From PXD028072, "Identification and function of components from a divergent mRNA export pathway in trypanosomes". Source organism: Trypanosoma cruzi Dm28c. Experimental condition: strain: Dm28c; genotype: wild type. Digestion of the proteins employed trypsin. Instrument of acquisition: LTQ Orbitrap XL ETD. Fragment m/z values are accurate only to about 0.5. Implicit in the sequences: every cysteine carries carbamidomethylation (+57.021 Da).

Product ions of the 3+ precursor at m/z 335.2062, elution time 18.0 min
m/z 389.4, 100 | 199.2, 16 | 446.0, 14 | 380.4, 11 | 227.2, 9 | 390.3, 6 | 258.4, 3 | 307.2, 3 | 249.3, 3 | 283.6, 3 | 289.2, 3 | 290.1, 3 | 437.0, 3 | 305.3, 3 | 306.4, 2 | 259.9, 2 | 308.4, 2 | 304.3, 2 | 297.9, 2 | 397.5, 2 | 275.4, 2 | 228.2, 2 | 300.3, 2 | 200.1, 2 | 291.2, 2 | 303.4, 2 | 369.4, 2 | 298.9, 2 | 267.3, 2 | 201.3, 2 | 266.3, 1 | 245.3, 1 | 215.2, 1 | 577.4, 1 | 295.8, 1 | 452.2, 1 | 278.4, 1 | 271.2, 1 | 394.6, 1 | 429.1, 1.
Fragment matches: {"a2": 199.2, "b2": 227.2, "y5^2": 289.2, "y7-18^2": 380.4, "y7^2": 389.4, "y8^2": 446.0}
Best hit: LIVTVHHGK (confidence 0.85)
Modified residues: none
Share of listed intensity explained: 69%
Bond coverage: 3 of 8
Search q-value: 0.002
Source protein: C2 domain-containing protein (TCDM_06709, V5BG00)
Residues: 130-138
Taxon: Trypanosoma cruzi
Stretches of unproven order: V3-T4, V5-K9